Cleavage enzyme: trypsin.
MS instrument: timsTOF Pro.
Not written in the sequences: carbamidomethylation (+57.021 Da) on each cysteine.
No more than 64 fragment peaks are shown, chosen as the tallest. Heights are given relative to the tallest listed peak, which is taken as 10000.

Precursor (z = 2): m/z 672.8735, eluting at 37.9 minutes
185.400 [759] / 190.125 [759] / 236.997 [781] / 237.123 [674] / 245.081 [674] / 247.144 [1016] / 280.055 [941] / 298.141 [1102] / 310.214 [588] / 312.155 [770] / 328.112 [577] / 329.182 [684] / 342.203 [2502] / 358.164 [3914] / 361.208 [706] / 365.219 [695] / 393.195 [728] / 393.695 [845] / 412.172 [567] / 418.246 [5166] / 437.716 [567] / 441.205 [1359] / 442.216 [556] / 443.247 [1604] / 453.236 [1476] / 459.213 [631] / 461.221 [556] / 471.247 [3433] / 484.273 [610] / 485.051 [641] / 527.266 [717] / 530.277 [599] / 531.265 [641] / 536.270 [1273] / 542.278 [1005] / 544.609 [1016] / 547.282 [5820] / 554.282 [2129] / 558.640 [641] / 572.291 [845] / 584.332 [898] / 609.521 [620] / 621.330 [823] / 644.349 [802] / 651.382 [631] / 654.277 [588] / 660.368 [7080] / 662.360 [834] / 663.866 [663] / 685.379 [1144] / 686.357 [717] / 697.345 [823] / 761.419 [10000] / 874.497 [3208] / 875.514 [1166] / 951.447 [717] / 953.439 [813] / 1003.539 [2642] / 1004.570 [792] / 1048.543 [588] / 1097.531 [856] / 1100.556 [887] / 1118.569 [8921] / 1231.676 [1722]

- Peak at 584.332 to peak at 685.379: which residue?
  Gap: 101.047 | Match: threonine (T) | Residue mass: 101.048

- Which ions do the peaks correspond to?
  418.246: y4 | 547.282: y5 | 660.368: y6 | 761.419: y7 | 874.497: y8 | 1003.539: y9 | 1118.569: y10 | 1231.676: y11 | 342.203: b3 | 471.247: b4 | 584.332: b5 | 685.379: b6 | 1100.556: y10-H2O | 453.236: b4-H2O | 663.866: precursor-H2O(2+) | 358.164: int(LDE) | 459.213: int(DELT)

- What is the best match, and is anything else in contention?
  LLDELTLEGVSR, probability 99%

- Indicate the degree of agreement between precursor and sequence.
  The theoretical value, m/z 672.8721, yields a relative error of +2.1 ppm.